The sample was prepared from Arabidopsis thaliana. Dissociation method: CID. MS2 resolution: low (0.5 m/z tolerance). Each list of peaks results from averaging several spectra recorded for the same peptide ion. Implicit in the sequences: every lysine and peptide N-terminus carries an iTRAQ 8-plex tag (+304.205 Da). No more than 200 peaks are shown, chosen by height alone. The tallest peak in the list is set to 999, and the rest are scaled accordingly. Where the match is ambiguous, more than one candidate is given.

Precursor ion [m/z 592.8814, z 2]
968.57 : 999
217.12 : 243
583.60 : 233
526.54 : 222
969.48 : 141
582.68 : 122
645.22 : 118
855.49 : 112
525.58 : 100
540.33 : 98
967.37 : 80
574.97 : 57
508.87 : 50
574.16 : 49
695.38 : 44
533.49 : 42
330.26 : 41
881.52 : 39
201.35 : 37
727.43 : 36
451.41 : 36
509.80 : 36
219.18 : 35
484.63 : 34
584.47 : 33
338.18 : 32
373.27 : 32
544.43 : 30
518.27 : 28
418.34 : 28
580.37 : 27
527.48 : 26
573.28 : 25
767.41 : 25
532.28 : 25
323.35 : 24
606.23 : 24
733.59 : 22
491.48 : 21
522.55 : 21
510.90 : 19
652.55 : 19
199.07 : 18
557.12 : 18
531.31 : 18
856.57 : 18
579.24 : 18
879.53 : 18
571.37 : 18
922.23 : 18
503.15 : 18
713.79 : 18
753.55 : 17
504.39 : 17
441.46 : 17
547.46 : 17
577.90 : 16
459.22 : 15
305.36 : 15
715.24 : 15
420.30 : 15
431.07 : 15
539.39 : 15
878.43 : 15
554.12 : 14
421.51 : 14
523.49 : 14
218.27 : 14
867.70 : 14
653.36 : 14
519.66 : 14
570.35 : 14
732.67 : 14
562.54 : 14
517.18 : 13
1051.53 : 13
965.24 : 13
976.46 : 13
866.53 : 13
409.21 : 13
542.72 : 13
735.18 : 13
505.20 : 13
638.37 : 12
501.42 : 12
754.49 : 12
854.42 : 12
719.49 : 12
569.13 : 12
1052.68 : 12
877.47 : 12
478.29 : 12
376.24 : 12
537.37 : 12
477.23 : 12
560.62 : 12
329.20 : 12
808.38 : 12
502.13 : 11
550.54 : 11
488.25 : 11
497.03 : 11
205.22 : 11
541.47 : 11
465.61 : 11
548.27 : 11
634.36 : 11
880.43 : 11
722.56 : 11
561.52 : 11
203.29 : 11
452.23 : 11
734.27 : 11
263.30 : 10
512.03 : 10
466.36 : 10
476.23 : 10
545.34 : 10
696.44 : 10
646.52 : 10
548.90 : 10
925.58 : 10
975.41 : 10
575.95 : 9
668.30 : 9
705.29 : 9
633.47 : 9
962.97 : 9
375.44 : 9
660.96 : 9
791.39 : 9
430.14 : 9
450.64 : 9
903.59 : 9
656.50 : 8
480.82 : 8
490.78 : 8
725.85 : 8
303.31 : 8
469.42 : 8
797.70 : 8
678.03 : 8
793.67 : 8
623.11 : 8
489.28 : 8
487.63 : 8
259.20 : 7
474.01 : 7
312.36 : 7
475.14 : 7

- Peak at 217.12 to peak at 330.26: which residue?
  The separation is 113.14, consistent with leucine or isoleucine (L/I) at residue mass 113.08.

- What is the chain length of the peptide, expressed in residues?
  The peptide is 8 residues long.

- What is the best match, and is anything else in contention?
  {"LNLPILPT": "highly likely, 95%"}

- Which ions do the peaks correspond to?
  217.12 y2 | 330.26 y3 | 540.33 y5 | 767.41 y7 | 418.34 b1 | 532.28 b2 | 645.22 b3 | 855.49 b5 | 968.57 b6 | 583.60 prec-H2O++ | 541.47 y5 M+1 | 856.57 b5 M+1 | 969.48 b6 M+1

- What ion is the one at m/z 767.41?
  That peak, m/z 767.41, is y7: the last 7 residues (NLPILPT), charge 1+.

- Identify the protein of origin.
  5-methyltetrahydropteroyltriglutamate--homocysteine methyltransferase 1 (MS1, O50008), residues 427 to 434; number of other genes with the same peptide: 1.

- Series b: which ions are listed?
  b1, b2, b3, b5 and b6.